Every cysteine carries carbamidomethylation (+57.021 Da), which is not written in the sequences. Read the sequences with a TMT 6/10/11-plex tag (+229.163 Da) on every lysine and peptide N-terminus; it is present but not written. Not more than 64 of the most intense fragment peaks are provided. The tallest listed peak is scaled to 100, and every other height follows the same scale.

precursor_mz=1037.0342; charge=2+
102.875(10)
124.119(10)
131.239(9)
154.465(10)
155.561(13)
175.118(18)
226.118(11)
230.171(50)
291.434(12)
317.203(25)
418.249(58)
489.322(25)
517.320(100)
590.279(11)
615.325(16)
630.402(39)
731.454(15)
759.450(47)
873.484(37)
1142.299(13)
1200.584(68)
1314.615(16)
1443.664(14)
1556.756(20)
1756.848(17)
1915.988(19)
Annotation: 517.320 is b3 | 1200.584 is y11 | 418.249 is b2 | 230.171 is whole tag | 759.450 is b5 | 630.402 is b4 | 873.484 is b6 | 317.203 is b1 | 489.322 is a3 | 1556.756 is y14 | 175.118 is y1 | 1756.848 is y16 | 615.325 is y5 | 1314.615 is y12 | 731.454 is a5 | 1443.664 is y13 | 226.118 is int. PQ
Likeliest peptide: STVIENPGALCSPQSQR (0.99)
Elemental formula: C83[13C]4H146N25[15N]O30S
Monoisotopic mass: 2072.0523 Da
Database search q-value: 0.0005
Protein match: Tyrosine-protein kinase FRK (FRK, P42685)
Residues: 26-42
Order taken from the database: P7-S12, P13-Q16

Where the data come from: Sample from Homo sapiens. The protease used was trypsin.